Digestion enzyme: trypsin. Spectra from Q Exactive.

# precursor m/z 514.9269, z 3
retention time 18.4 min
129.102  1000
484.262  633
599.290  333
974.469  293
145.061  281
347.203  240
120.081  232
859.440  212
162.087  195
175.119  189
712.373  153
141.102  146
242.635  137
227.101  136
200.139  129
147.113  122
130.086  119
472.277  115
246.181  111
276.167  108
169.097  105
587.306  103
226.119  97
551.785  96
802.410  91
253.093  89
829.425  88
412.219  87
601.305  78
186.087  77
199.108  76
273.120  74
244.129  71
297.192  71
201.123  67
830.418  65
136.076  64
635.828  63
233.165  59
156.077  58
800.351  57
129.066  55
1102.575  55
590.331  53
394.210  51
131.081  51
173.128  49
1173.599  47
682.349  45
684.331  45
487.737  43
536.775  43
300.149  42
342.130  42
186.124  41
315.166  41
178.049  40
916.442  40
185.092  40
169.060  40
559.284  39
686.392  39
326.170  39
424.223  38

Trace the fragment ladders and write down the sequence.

The precursor sits at m/z 514.9269 with charge 3+, so the neutral mass is 1541.759 Da.

From a start of water plus a proton (19.018), the y ions read from the C-terminal end:
y1 175.119: +156.101 = R
y2 276.167: +101.048 = T
y3 347.203: +71.036 = A
y4 484.262: +137.059 = H
y5 599.290: +115.028 = D
y6 712.373: +113.083 = L/I
y7 859.440: +147.067 = F
y8 974.469: +115.029 = D
y10 1173.599: +199.130 = a gap that fits A + K (order open)
Last y ion to MH+: 369.17 = residues not identified by this step

b ladder as read from the N-terminus, with a proton (1.007) as the base:
b2 145.061: +144.054 = a gap that fits G + S (order open)
b3 273.120: +128.059 = Q
b ion 684.331: +411.211 = residues not identified by this step

Joining the ladders at b 273.120 and y 1173.599: 97.05 = P

The steps fix <144.054>QP<199.130>DFLDHATR, where a mass stands for residues that they leave open. L = Leu or Ile.

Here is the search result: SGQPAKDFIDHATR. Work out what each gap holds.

The gap of 144.054 is SG, calculated 144.053.
The gap of 199.130 is AK, calculated 199.132.
Total: 1541.759 Da calculated, 1541.759 Da from the precursor.

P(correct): 99%
Ions assigned:
mz,ion
120.081,F immonium
141.102,internal PA-CO
145.061,b2
169.097,internal PA
175.119,y1
186.087,internal GQ
200.139,internal AK
226.119,internal QP
242.635,y4²⁺
244.129,internal KD
253.093,internal DH
273.120,b3
276.167,y2
297.192,internal PAK
300.149,y5²⁺
315.166,internal AKD
347.203,y3
412.219,internal PAKD
424.223,y11³⁺
484.262,y4
487.737,y8²⁺
551.785,y9²⁺
559.284,internal PAKDF
587.306,y10²⁺
599.290,y5
635.828,y11²⁺
684.331,b7
712.373,y6
859.440,y7
974.469,y8
1173.599,y10